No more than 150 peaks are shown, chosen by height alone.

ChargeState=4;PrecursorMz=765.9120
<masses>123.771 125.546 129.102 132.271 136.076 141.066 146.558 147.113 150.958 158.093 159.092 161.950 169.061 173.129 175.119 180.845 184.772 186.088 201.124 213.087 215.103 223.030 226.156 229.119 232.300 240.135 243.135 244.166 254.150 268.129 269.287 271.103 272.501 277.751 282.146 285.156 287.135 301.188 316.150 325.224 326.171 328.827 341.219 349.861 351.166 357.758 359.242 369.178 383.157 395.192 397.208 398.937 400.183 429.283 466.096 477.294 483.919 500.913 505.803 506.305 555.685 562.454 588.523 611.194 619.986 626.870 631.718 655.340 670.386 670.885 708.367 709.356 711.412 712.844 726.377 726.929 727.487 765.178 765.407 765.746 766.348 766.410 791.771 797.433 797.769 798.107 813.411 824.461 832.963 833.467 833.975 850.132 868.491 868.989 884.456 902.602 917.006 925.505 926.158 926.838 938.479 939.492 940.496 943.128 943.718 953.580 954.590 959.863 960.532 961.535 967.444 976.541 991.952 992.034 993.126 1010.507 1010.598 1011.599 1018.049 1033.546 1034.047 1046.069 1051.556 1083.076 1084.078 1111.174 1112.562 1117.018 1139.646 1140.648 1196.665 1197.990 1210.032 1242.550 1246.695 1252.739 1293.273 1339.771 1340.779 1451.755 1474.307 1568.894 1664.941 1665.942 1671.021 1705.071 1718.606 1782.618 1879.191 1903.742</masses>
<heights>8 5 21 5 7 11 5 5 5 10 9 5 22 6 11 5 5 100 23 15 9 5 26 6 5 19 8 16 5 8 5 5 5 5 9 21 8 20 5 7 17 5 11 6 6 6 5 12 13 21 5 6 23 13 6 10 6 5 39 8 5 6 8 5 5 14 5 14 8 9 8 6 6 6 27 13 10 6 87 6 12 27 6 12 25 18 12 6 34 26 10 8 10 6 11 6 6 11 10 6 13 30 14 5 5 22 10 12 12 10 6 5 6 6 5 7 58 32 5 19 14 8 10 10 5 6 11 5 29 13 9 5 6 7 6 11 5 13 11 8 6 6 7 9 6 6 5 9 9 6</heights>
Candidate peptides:
1. ANVDISAPKVDTNAPDLSLEGPEGKLKGPK (confident)
Error: +1.6 ppm
Backbone bonds with an ion: 21 of 29
Source protein: Neuroblast differentiation-associated protein AHNAK (AHNAK, Q09666)
Residues: 1025-1054
Neutral mass: 3059.619 Da
Interpreted peaks: b2 = 186.09, y10 = 1010.60, y10++ = 505.80, y16++ = 832.96, y10 isotope = 1011.60, y11 = 1139.65, y16++ isotope = 833.47, y2-H2O = 226.16, y23+++ isotope = 797.77, int IS = 201.12, b4 = 400.18, y9 = 953.58, b2-NH3 = 169.06, y1-H2O = 129.10, b3 = 285.16, y3 = 301.19, y20++ = 1033.55, y23+++ 2nd isotope = 798.11, int PDL = 326.17, y2 = 244.17, int PD = 213.09, int PKVDTN = 655.34, y20++ isotope = 1034.05, y12++ = 626.87, y13 = 1339.77, y14++ = 726.93, y4 = 429.28, y11 isotope = 1140.65, b4-NH3 = 383.16, y23+++ = 797.43, y12 = 1252.74, y18++ = 925.51, y13 isotope = 1340.78, y21++ = 1083.08, y9++ = 477.29, y17++ = 868.49, y7 = 727.49, y27+++ = 926.16, y16++ 2nd isotope = 833.98, y9 isotope = 954.59, a2 = 158.09, int VD = 215.10, y16 isotope = 1665.94, y13++ isotope = 670.89, y25+++ = 850.13, y13++ = 670.39, b3-NH3 = 268.13, int LE = 243.14, int TNA = 287.14, y10++ isotope = 506.31, int PKV = 325.22, y16 = 1664.94, int DI = 229.12, y18-NH3++ = 917.01, int IS-CO = 173.13, y16-NH3++ = 824.46, y17++ isotope = 868.99, int DIS = 316.15, y1 = 147.11, int APDL = 397.21

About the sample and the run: The biological source of the sample is Homo sapiens. Proteins were subjected to digestion with trypsin. The fragments were produced by HCD.